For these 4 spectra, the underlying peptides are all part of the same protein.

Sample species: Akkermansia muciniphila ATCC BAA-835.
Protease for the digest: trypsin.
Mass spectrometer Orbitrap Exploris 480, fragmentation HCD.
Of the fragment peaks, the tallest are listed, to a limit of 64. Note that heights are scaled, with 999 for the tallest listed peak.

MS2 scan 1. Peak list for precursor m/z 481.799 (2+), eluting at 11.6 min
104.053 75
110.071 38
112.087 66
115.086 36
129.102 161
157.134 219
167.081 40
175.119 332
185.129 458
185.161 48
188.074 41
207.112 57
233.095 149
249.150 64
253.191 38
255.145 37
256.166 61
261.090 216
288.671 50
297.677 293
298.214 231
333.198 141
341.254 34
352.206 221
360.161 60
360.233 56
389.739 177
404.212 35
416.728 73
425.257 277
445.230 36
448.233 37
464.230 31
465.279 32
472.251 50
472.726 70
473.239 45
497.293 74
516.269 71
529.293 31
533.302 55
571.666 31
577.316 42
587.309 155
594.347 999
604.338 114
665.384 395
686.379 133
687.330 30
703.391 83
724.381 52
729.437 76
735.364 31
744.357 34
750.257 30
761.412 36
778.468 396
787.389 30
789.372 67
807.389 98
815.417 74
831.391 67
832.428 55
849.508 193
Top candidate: IALAPHGKR, secure
Labelled peaks:
594.347 → y5+
185.129 → b2+
778.468 → y7+
665.384 → y6+
175.119 → y1+
297.677 → y5++
425.257 → y8++
298.214 → b3+
157.134 → a2+
849.508 → y8+
389.739 → y7++
333.198 → y6++
497.293 → y4+
112.087 → R-NH3 immonium
249.150 → y4++
256.166 → internal ALA
360.233 → y3+
577.316 → y5-NH3+
110.071 → H immonium

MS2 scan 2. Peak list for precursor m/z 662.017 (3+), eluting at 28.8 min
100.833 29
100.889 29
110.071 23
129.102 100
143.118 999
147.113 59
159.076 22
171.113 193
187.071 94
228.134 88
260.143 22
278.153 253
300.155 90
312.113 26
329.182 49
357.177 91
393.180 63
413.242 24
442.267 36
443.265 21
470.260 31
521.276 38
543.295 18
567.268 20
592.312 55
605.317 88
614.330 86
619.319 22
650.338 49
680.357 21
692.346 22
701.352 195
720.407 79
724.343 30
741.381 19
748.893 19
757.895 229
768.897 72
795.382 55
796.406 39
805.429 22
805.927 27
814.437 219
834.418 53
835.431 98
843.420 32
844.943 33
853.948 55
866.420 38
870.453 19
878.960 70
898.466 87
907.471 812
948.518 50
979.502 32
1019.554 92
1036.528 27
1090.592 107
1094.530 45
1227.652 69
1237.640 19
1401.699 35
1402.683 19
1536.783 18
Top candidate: GIGEILC[Propionamide]HAAIDKAKDMK, probable
Labelled peaks:
143.118 → a2+
907.471 → y16++
278.153 → y2+
757.895 → y13++
814.437 → y14++
701.352 → y12++
171.113 → b2+
1090.592 → y10+
129.102 → y1-H2O+
835.431 → y7+
187.071 → internal GE
1019.554 → y9+
357.177 → b4+
300.155 → internal IGE
228.134 → b3+
605.317 → y16+++
898.466 → y16-H2O++
614.330 → y11++
720.407 → y6+
878.960 → y15++
1227.652 → y11+
393.180 → y3+
147.113 → y1+
853.948 → b16++
592.312 → y5+
948.518 → y8+
329.182 → a4+
521.276 → y4+
442.267 → a5+
1401.699 → y12+
844.943 → b16-H2O++
470.260 → b5+
805.927 → y14-NH3++
1036.528 → b10+
312.113 → internal C[Propionamide]H
413.242 → internal IGEI
110.071 → H immonium
260.143 → y2-H2O+
805.429 → y14-H2O++
159.076 → internal GE-CO
692.346 → y12-H2O++
443.265 → internal DKAK
748.893 → y13-H2O++

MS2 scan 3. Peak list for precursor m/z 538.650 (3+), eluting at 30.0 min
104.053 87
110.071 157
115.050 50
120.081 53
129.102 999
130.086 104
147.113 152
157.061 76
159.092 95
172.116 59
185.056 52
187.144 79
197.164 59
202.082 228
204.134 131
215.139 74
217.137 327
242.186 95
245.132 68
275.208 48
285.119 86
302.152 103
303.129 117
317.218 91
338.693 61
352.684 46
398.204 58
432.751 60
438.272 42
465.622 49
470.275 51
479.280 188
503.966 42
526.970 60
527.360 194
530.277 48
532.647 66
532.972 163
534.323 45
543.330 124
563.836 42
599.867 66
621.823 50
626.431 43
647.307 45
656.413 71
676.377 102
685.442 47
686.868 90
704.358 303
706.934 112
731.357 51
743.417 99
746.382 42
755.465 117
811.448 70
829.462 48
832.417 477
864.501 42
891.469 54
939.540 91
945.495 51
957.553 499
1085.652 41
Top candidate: SNTLLKPAIHTYKK, secure
Labelled peaks:
129.102 → y1-H2O+
957.553 → y8+
202.082 → b2+
479.280 → y8++
532.972 → parent-NH3+++
110.071 → H immonium
147.113 → y1+
543.330 → y9++
303.129 → b3+
706.934 → y12++
130.086 → y1-NH3+
676.377 → y5+
939.540 → y8-H2O+
285.119 → b3-H2O+
656.413 → y11++
532.647 → parent-H2O+++
599.867 → y10++
338.693 → y5++
398.204 → b4-H2O+
185.056 → b2-NH3+
470.275 → y8-H2O++
530.277 → internal HTYK
275.208 → y2+
534.323 → y9-H2O++
438.272 → y3+
1085.652 → y9+

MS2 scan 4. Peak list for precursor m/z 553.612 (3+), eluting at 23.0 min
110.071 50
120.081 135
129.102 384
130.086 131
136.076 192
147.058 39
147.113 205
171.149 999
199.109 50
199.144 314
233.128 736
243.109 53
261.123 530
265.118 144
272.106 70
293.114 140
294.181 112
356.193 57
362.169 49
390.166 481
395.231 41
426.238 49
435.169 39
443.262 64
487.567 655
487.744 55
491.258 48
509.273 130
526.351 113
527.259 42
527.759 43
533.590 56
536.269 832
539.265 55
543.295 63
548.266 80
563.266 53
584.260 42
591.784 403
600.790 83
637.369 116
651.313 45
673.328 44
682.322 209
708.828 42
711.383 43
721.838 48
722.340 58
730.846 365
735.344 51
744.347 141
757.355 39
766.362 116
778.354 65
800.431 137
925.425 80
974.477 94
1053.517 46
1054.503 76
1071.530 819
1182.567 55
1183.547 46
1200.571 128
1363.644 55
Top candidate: VVPYEPC[Propionamide]YKNTFK, probable
Labelled peaks:
171.149 → a2+
536.269 → y8++
1071.530 → y8+
233.128 → internal PY-CO
487.567 → y11+++
261.123 → internal PY
390.166 → internal PYE
591.784 → y9-H2O++
129.102 → y1-H2O+
730.846 → y11++
199.144 → b2+
682.322 → y10++
147.113 → y1+
136.076 → Y immonium
265.118 → internal YE-CO
293.114 → internal YE
800.431 → y6+
120.081 → F immonium
130.086 → y1-NH3+
509.273 → y4+
1200.571 → y9+
637.369 → y5+
294.181 → y2+
974.477 → y7+
600.790 → y9++
1054.503 → y8-NH3+
272.106 → internal PC[Propionamide]
778.354 → internal PC[Propionamide]YKNT
722.340 → y11-NH3++
1182.567 → y9-H2O+
487.744 → y7++
1363.644 → y10+
563.266 → internal PC[Propionamide]YK
491.258 → y4-H2O+
721.838 → y11-H2O++
1183.547 → y9-NH3+
1053.517 → y8-H2O+
527.759 → y8-NH3++
527.259 → y8-H2O++
395.231 → y3+
435.169 → internal PC[Propionamide]Y

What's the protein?
Transcriptional regulator, MarR family with acetyltransferase activity (Amuc_0834, B2UQD2).

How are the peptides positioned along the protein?
IALAPHGKR (98-106), VVPYEPCYKNTFK (167-179), GIGEILCHAAIDKAKDMK (254-271), SNTLLKPAIHTYKK (279-292).

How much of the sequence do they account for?
The protein has 318 residues and they cover 54 of them (17%).